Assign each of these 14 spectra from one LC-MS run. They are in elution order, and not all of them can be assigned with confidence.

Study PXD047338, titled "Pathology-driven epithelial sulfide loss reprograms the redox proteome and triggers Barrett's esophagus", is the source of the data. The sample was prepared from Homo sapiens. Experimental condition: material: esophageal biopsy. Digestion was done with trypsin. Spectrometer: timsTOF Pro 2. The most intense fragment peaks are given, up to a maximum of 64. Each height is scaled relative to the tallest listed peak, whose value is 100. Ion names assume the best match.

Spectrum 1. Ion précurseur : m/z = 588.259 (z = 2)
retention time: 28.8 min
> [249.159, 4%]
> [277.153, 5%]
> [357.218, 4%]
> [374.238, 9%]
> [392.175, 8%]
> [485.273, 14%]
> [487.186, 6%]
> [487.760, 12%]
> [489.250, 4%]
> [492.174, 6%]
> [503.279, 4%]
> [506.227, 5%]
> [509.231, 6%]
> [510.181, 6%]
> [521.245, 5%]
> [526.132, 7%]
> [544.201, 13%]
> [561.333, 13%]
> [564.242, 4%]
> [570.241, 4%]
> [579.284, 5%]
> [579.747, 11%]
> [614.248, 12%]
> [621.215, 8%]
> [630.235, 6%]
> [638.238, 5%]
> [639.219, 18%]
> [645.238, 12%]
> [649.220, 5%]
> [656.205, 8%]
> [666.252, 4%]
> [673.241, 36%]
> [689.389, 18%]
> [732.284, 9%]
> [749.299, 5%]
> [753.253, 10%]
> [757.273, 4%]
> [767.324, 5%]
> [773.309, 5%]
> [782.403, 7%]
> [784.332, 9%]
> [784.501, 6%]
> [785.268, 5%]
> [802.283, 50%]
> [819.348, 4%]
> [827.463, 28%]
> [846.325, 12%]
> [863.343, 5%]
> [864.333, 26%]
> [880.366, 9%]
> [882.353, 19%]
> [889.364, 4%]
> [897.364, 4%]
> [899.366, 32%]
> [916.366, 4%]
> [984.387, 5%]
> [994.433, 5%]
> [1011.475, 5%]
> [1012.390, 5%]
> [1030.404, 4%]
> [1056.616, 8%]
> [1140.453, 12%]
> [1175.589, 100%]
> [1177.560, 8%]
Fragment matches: 802.283 -> b(6); 673.241 -> b(5); 899.366 -> y(7); 882.353 -> y(7)-NH3; 485.273 -> y(4)-H2O; 645.238 -> a(5); 579.747 -> precursor-NH3²⁺; 784.332 -> y(6); 374.238 -> y(3); 392.175 -> b(3); 656.205 -> b(5)-NH3; 526.132 -> DQE(+23.96)E internal; 785.268 -> b(6)-NH3; 1012.390 -> b(8)-NH3; 277.153 -> b(2); 994.433 -> y(8)-H2O; 767.324 -> y(6)-NH3; 897.364 -> b(7)-H2O; 249.159 -> a(2); 357.218 -> y(3)-NH3; 503.279 -> y(4)
Proposed sequence: YIDQEELNK + an aluminium ion in place of three protons (+23.958 Da) (site open)
Est. probability: 0.90
Could also be: -

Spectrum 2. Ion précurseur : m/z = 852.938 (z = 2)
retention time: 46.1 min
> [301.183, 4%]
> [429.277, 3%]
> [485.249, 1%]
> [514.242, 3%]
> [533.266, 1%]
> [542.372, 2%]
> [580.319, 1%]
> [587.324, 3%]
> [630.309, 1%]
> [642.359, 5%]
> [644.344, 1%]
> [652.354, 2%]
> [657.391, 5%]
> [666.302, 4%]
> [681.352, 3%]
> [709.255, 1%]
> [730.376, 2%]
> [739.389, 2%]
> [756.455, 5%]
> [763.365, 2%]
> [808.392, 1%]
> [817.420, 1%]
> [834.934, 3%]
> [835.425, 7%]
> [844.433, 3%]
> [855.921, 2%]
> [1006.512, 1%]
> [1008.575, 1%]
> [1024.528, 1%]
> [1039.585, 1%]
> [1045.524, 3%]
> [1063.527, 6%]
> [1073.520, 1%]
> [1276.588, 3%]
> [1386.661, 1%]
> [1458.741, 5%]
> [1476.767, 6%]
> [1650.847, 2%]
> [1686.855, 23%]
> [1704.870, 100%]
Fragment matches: 1704.870 -> precursor; 1063.527 -> y(10); 1476.767 -> y(14); 1458.741 -> y(14)-H2O; 657.391 -> y(6); 756.455 -> y(7); 301.183 -> y(3); 1276.588 -> b(12); 429.277 -> y(4); 1045.524 -> y(10)-H2O; 844.433 -> precursor-NH3²⁺; 681.352 -> b(7)-H2O; 587.324 -> y(11)-H2O²⁺; 514.242 -> b(5); 730.376 -> y(14)-NH3²⁺; 542.372 -> y(5); 1386.661 -> b(13)-H2O; 1006.512 -> y(9); 644.344 -> y(12)-NH3²⁺
Proposed sequence: VEGDLKGPEVDIKGPK plus an aluminium ion in place of three protons (+23.958 Da), site not determined
Est. probability: 0.45
Could also be: VEGDLKGPEVDLKGPK, carrying an aluminium ion in place of three protons (+23.958 Da) at an undetermined site, probability 0.45

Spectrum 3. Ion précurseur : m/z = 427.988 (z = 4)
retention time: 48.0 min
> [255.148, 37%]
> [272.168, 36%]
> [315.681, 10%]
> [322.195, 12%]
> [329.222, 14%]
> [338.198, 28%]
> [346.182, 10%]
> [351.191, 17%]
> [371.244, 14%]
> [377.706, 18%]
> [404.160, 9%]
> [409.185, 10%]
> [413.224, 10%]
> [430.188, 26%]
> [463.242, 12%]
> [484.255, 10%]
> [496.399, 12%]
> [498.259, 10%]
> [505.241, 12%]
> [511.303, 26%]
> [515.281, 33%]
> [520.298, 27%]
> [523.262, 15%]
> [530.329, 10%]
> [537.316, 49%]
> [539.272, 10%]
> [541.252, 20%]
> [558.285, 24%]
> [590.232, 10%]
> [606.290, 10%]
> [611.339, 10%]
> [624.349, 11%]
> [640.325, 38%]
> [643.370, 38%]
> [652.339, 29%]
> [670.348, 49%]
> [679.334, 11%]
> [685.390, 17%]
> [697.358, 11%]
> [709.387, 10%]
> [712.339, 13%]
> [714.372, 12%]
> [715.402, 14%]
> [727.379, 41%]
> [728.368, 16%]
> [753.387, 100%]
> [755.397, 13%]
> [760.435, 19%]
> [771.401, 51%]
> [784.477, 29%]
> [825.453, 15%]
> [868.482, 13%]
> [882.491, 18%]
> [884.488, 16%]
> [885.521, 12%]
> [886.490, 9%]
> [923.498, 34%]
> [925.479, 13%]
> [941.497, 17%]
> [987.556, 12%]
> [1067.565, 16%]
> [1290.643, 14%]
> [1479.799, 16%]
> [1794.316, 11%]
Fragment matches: 753.387 -> y(7)-H2O; 771.401 -> y(7); 670.348 -> y(6); 537.316 -> y(5)-H2O; 255.148 -> y(2)-NH3; 272.168 -> y(2); 923.498 -> y(9)-H2O; 652.339 -> y(6)-H2O; 520.298 -> b(10)²⁺; 558.285 -> b(5); 541.252 -> b(5)-NH3; 941.497 -> y(9); 884.488 -> y(8); 825.453 -> b(8); 371.244 -> y(3); 413.224 -> b(8)²⁺
Proposed sequence: KGEKDIPGLTDTT(-18.01)VPR
Est. probability: 0.20
Could also be: KGEKDIPGLTDT(-18.01)TVPR, probability 0.15

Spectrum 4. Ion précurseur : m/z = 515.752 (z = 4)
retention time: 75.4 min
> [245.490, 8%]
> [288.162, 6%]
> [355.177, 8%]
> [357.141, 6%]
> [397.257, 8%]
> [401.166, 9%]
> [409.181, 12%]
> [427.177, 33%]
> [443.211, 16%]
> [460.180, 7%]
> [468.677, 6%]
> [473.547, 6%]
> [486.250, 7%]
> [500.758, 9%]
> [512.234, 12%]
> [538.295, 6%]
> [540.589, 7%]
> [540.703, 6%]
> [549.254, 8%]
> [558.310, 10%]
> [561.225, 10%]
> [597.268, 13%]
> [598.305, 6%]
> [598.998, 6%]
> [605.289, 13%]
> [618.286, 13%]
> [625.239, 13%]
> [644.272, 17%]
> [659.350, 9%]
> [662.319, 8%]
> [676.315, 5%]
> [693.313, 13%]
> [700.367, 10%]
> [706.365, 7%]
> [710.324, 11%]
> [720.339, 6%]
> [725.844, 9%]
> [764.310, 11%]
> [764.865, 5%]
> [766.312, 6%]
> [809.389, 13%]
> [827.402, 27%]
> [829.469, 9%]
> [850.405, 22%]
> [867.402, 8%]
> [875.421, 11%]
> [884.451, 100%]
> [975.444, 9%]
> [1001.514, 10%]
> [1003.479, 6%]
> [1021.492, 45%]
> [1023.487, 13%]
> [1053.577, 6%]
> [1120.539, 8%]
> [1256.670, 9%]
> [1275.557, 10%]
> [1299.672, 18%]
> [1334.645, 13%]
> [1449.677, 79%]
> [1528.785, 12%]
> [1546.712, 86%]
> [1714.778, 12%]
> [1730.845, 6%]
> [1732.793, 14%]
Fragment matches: 1546.712 -> y(13); 1449.677 -> y(12); 1021.492 -> y(8); 827.402 -> y(6); 443.211 -> b(4); 1732.793 -> y(15); 1334.645 -> y(11); 618.286 -> y(10)²⁺; 809.389 -> y(14)²⁺; 409.181 -> DVHG internal; 1714.778 -> y(15)-H2O; 867.402 -> y(7)-NH3; 1120.539 -> y(9); 397.257 -> y(3); 598.305 -> y(4)-NH3; 1003.479 -> y(8)-H2O; 764.865 -> y(13)-H2O²⁺
Proposed sequence: VDIDAPDVDVHGPDW(+31.99)HLK
Est. probability: 0.85
Could also be: -
Share of listed intensity explained: 40%; Backbone bonds with an ion: 10 of 17; Source protein: Neuroblast differentiation-associated protein AHNAK (AHNAK, Q09666); Stretches of unproven order: V1-I3, H11-G12, P13-W15, H16-K18

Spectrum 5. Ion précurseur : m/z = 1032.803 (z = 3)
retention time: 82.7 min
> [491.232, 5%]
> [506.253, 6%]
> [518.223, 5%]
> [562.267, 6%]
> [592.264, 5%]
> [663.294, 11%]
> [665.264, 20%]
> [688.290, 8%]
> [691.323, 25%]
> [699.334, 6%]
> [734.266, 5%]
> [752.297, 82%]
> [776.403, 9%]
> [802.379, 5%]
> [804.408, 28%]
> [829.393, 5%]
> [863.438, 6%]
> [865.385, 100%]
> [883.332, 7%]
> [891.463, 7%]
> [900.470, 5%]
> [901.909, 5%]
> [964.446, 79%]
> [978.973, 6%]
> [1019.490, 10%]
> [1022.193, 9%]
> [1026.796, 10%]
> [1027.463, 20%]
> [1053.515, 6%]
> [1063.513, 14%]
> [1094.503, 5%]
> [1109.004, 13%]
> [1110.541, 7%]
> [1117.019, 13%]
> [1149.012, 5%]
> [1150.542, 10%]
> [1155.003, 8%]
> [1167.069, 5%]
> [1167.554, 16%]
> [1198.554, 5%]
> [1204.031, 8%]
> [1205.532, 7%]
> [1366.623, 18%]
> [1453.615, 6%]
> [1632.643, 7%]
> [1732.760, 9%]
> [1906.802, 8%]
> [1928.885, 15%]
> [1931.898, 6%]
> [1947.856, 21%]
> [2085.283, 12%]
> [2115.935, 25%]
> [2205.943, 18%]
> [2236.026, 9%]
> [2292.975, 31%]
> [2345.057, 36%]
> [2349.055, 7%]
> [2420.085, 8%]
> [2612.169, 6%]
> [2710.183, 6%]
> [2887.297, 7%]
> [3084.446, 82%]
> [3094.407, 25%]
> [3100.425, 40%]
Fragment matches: 865.385 -> y(7); 752.297 -> y(6); 964.446 -> y(8); 2292.975 -> y(20); 804.408 -> b(7); 2115.935 -> b(19)-NH3; 691.323 -> b(6); 665.264 -> y(5); 1366.623 -> y(12); 2205.943 -> y(19); 1928.885 -> b(17)-H2O; 1063.513 -> y(9); 1150.542 -> b(10); 1019.490 -> b(9); 1026.796 -> precursor-H2O³⁺; 518.223 -> y(4); 1094.503 -> y(19)-H2O²⁺
Proposed sequence: VLYDAELSQMQTHVS(+27.99)DTSVVLSM(+15.99)DNNR
Est. probability: 0.20
Could also be: VLYDAELSQMQT(+27.99)HVSDTSVVLSM(+15.99)DNNR, probability 0.15

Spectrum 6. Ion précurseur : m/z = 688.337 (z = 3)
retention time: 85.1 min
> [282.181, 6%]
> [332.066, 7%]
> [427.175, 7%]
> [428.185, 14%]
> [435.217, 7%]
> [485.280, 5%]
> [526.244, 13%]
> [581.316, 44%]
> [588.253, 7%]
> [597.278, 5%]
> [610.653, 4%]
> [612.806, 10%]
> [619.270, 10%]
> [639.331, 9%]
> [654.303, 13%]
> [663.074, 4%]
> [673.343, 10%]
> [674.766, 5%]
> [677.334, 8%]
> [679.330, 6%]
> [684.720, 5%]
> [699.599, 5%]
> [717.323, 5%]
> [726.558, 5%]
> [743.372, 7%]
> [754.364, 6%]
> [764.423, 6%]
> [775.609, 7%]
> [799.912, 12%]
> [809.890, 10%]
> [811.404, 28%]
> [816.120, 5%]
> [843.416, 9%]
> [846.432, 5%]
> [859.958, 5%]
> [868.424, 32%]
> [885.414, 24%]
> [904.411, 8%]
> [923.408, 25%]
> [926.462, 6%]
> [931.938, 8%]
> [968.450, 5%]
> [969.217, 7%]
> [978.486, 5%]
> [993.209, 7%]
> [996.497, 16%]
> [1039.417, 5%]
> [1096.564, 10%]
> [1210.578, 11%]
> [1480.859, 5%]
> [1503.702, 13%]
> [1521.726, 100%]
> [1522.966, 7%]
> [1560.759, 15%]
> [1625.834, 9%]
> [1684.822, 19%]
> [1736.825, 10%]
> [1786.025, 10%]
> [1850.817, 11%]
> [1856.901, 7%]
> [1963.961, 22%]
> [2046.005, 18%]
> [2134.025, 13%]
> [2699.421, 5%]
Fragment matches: 1521.726 -> y(13); 581.316 -> y(4)-H2O; 868.424 -> y(7); 811.404 -> y(6); 654.303 -> PDVDVQ internal; 526.244 -> PDVDV internal; 1503.702 -> y(13)-H2O; 1210.578 -> y(10); 639.331 -> b(6); 754.364 -> b(7); 968.450 -> b(9); 597.278 -> y(10)-NH3²⁺
Proposed sequence: VDIDVPDVDVQGPDW(+15.99)HLK
Est. probability: 0.55
Could also be: VDIDVPDVDVQGP(+15.99)DWHLK, probability 0.15

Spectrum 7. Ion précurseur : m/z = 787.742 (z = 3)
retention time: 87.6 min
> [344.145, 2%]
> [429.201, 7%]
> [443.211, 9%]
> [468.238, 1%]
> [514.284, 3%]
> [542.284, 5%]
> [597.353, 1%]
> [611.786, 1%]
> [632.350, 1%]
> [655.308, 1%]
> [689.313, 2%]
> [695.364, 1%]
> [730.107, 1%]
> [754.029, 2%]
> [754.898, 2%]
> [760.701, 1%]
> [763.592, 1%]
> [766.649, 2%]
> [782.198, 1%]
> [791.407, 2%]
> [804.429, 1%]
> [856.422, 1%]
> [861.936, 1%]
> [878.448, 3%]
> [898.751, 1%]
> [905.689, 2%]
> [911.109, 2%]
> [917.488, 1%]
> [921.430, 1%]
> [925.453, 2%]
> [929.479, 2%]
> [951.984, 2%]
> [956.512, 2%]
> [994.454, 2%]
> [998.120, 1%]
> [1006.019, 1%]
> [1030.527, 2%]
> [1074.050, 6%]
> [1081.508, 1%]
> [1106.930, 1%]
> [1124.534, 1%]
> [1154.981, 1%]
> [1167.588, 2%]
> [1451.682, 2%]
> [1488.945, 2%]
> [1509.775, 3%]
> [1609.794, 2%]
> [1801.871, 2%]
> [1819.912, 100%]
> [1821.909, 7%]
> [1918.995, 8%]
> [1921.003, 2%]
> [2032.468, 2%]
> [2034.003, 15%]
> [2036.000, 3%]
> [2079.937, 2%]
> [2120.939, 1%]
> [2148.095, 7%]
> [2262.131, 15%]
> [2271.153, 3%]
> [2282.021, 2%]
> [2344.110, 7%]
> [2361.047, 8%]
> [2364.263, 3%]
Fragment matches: 1819.912 -> y(16); 2262.131 -> y(20); 2034.003 -> y(18); 443.211 -> b(4); 1918.995 -> y(17); 1074.050 -> y(19)²⁺; 542.284 -> b(5); 514.284 -> a(5); 1801.871 -> y(16)-H2O; 344.145 -> DID internal; 754.898 -> y(13)²⁺; 1167.588 -> y(9); 861.936 -> y(15)²⁺; 856.422 -> b(16)-H2O²⁺; 804.429 -> y(14)²⁺
Proposed sequence: VDIDVPDVGVQGPDWHLKM(+15.99)PK
Est. probability: 0.50
Could also be: VDIDVPDVGVQGPDW(+15.99)HLKMPK, probability 0.25; VDIDVPDVGVQGP(+15.99)DWHLKMPK, probability 0.05; VDIDVPDVGVQGPDWHLKMP(+15.99)K, probability 0.05
Source protein: Neuroblast differentiation-associated protein AHNAK (AHNAK, Q09666)

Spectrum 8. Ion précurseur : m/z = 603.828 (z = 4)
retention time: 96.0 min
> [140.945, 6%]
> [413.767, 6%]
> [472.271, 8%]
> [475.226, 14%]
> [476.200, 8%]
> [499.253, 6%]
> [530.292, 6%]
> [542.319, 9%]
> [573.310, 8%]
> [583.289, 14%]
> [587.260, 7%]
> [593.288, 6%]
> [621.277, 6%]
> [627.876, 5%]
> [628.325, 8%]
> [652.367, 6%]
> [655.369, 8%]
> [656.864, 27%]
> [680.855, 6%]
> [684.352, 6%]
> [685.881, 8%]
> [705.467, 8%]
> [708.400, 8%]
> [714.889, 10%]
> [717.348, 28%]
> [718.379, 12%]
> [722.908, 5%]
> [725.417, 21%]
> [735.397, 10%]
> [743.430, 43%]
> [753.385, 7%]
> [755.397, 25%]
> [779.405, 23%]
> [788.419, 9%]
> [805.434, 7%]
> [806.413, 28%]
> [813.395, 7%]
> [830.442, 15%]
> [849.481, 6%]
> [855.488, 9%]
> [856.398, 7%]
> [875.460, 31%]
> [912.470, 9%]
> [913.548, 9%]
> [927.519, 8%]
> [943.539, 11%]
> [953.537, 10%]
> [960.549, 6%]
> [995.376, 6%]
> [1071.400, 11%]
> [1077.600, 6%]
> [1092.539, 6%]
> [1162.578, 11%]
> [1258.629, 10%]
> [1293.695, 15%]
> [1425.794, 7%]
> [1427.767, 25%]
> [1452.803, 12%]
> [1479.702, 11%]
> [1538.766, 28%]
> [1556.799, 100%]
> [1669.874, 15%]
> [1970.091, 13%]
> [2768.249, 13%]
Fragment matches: 1556.799 -> y(13); 743.430 -> b(7); 717.348 -> y(6); 1538.766 -> y(13)-H2O; 656.864 -> y(11)²⁺; 1427.767 -> y(12); 725.417 -> b(7)-H2O; 1669.874 -> y(14); 830.442 -> y(7); 475.226 -> y(4); 943.539 -> y(8); 735.397 -> b(13)²⁺; 912.470 -> y(16)-H2O²⁺; 685.881 -> b(12)²⁺; 472.271 -> y(8)²⁺; 813.395 -> y(7)-NH3; 960.549 -> b(17)-H2O²⁺
Proposed sequence: DKILTATIEN(+0.98)NRVILEIDNAR
Est. probability: 0.70
Could also be: DKILTATIENNR(+0.98)VILEIDNAR, probability 0.10; DKILTATIENN(+0.98)RVILEIDNAR, probability 0.05
Source protein: Keratin, type I cytoskeletal 13 (KRT13, P13646)

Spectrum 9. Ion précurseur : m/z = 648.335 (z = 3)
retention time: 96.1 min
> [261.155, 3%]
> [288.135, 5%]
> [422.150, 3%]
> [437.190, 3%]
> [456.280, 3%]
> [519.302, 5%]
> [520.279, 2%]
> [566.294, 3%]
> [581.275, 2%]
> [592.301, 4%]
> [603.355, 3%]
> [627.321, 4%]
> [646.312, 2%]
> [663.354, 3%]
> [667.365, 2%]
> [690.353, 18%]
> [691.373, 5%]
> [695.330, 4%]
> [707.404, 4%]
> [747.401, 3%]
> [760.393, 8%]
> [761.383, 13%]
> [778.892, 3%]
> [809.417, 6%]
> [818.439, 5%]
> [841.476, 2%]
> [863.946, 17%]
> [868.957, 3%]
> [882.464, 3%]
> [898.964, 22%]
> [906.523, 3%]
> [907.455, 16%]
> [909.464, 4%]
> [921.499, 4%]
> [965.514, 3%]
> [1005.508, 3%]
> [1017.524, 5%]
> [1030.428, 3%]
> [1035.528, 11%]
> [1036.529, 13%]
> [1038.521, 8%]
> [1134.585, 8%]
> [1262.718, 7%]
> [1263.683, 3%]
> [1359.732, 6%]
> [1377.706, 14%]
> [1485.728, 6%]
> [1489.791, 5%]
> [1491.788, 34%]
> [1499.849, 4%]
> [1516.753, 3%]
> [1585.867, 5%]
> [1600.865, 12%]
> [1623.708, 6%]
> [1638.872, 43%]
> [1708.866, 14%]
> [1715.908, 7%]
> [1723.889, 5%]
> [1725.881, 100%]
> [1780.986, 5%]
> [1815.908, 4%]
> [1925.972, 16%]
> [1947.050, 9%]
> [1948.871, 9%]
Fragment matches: 898.964 -> b(15)²⁺; 907.455 -> y(7); 1377.706 -> y(11); 1036.529 -> b(9); 1035.528 -> y(8); 1134.585 -> y(9); 760.393 -> y(6); 809.417 -> b(7); 288.135 -> b(3)-H2O; 592.301 -> b(10)²⁺; 261.155 -> y(2); 566.294 -> b(5)
Proposed sequence: FASFIDKVQFLEQ(+0.98)QNK
Est. probability: 0.30
Could also be: FASFIDKVQFLEQQ(+0.98)NK, probability 0.30; FASFIDKVQFLEQQN(+0.98)K, probability 0.15

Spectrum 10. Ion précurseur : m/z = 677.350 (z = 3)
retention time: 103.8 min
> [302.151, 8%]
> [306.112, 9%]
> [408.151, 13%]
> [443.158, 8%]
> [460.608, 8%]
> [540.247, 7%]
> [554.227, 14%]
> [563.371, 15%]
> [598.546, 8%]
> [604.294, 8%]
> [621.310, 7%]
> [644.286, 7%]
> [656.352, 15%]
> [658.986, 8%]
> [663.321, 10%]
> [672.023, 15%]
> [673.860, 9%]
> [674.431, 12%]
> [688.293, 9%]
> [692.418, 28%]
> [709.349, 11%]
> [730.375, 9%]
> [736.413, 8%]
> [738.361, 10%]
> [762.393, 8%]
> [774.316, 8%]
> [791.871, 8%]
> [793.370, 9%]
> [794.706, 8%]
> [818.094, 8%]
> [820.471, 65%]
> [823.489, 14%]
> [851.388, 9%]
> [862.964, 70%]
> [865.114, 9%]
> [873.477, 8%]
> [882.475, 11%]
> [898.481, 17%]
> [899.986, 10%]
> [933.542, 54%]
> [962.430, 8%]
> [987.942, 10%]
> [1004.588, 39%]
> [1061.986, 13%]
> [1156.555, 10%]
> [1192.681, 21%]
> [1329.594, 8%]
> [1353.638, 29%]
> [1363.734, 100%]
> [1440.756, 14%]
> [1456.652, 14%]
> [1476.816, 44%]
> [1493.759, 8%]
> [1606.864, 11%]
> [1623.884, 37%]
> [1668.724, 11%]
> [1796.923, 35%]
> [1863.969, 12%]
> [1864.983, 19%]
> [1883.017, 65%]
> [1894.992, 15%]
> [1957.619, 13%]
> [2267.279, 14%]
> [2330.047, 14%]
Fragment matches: 1363.734 -> y(12); 862.964 -> y(15)²⁺; 820.471 -> y(6); 1883.017 -> y(17); 933.542 -> y(7); 1476.816 -> y(13); 1004.588 -> y(8); 1623.884 -> y(14); 692.418 -> y(5); 1192.681 -> y(10); 1864.983 -> y(17)-H2O; 898.481 -> y(16)²⁺; 563.371 -> y(4); 554.227 -> b(5); 1606.864 -> y(14)-NH3; 306.112 -> b(3); 673.860 -> y(12)-NH3²⁺
Proposed sequence: M(+15.99)SATFIGNSTAIQELFKR
Est. probability: 0.60
Could also be: MSSTFIGNSTAIQELFKR, probability 0.15; M(+15.99)ASTFIGNSTAIQELFKR, probability 0.05; M(+31.99)AATFIGNSTAIQELFKR, probability 0.05

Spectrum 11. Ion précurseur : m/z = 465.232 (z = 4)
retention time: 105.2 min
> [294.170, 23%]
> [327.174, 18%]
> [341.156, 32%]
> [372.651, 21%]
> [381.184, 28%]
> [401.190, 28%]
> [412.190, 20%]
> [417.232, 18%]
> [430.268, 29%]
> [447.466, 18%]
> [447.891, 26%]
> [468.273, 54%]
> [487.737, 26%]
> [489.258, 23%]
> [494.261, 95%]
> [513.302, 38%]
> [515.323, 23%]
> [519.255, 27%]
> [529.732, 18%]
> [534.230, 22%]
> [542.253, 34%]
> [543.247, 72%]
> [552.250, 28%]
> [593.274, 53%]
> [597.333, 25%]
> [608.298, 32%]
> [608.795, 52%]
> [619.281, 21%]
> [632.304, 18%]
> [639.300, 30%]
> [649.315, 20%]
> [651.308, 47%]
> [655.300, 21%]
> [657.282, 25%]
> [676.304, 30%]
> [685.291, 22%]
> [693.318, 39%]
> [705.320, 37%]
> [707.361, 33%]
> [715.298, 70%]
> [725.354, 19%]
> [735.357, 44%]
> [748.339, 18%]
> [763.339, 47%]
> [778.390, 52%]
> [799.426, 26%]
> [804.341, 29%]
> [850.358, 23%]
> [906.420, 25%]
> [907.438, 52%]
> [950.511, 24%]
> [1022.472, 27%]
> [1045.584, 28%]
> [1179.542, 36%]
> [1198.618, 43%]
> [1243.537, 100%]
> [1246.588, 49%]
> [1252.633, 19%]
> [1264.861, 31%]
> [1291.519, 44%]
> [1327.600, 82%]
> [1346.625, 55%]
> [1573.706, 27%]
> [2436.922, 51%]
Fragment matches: 494.261 -> y(4); 1327.600 -> y(11)-H2O; 543.247 -> y(9)-H2O²⁺; 608.795 -> y(10)²⁺; 513.302 -> b(5); 430.268 -> y(4)-CH4SO; 552.250 -> y(9)²⁺; 381.184 -> y(3); 950.511 -> y(8)
Proposed sequence: TLQGLEIELQSQLSM(+15.99)K with an aluminium ion in place of three protons (+23.958 Da) (unlocalised)
Est. probability: 0.20
Could also be: TIQGLEIELQSQLSM(+15.99)K + an aluminium ion in place of three protons (+23.958 Da) (site open), probability 0.20

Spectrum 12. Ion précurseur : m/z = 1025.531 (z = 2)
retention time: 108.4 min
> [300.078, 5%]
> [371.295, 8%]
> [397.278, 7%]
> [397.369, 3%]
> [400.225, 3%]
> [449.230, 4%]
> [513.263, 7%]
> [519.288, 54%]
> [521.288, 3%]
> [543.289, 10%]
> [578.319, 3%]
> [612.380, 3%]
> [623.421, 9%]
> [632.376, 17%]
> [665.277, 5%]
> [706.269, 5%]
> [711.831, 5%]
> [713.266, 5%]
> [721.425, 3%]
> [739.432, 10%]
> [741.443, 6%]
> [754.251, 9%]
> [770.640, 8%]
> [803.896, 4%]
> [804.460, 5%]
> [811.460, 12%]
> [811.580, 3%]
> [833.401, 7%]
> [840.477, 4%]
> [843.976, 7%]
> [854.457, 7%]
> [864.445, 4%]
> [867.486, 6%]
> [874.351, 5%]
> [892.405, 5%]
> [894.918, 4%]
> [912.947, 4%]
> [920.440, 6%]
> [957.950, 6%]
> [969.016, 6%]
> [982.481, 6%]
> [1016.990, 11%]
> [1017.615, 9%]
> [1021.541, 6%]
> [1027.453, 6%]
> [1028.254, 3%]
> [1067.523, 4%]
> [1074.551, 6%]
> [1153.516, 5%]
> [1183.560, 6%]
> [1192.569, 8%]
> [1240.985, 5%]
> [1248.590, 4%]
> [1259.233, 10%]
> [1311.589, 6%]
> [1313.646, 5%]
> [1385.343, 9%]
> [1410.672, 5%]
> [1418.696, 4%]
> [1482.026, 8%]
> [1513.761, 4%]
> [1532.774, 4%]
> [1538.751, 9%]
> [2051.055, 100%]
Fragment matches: 519.288 -> y(5); 632.376 -> y(6); 739.432 -> b(7); 1538.751 -> y(15); 397.278 -> b(4); 1183.560 -> y(11); 867.486 -> b(9); 804.460 -> y(8); 1410.672 -> y(14); 1418.696 -> b(14); 1513.761 -> b(15)-H2O; 721.425 -> b(7)-H2O
Proposed sequence: IIGLDQVAGM(+31.99)SETALPGAFK
Est. probability: 0.40
Could also be: -

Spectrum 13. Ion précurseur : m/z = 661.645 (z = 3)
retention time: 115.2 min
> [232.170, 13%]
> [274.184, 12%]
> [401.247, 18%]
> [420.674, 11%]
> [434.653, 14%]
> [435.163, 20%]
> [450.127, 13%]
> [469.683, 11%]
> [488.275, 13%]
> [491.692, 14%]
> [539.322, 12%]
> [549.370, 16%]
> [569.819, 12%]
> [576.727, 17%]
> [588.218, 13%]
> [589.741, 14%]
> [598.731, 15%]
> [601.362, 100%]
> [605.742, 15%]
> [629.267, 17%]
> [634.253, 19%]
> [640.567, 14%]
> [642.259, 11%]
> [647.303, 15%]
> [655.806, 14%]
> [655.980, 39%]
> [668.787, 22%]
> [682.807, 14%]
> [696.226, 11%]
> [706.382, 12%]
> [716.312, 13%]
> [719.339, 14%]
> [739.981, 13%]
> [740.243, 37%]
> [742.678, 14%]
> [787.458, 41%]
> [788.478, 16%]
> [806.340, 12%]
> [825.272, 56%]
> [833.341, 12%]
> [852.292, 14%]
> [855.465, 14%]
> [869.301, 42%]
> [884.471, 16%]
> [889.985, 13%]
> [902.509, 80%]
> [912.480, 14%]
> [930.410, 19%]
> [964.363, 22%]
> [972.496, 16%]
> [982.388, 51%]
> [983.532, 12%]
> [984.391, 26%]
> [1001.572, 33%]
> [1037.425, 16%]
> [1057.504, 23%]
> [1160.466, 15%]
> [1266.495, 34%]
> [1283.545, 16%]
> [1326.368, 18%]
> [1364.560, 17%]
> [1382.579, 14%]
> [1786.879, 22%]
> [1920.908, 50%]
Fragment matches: 601.362 -> y(5); 902.509 -> y(8); 982.388 -> b(9); 869.301 -> b(8); 787.458 -> y(7); 655.980 -> precursor-NH3³⁺; 1001.572 -> y(9); 964.363 -> b(9)-H2O; 1364.560 -> b(13)-H2O; 884.471 -> y(8)-H2O; 491.692 -> b(9)²⁺; 589.741 -> b(11)-H2O²⁺; 1382.579 -> b(13); 488.275 -> y(4); 716.312 -> b(7); 274.184 -> y(2); 642.259 -> b(12)²⁺
Proposed sequence: GHYTEGAELVDSVLDVVR + an aluminium ion in place of three protons (+23.958 Da) (site open)
Est. probability: 0.90
Could also be: -

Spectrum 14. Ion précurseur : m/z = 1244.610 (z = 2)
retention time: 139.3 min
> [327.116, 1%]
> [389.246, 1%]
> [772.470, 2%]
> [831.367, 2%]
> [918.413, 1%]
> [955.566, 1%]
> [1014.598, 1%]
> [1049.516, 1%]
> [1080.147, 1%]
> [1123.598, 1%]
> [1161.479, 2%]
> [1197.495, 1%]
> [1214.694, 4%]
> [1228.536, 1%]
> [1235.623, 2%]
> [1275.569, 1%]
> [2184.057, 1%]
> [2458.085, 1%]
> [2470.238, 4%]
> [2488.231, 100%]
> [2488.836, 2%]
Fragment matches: 1214.694 -> y(11); 831.367 -> b(8); 772.470 -> y(7); 1161.479 -> b(11); 1235.623 -> precursor-H2O²⁺; 918.413 -> b(9); 1014.598 -> y(9); 389.246 -> y(3)
Proposed sequence: LEGDSTDLSDQIAELQ(+0.98)AQIAELK
Est. probability: 0.45
Could also be: LEGDSTDLSDQ(+0.98)IAELQAQIAELK, probability 0.30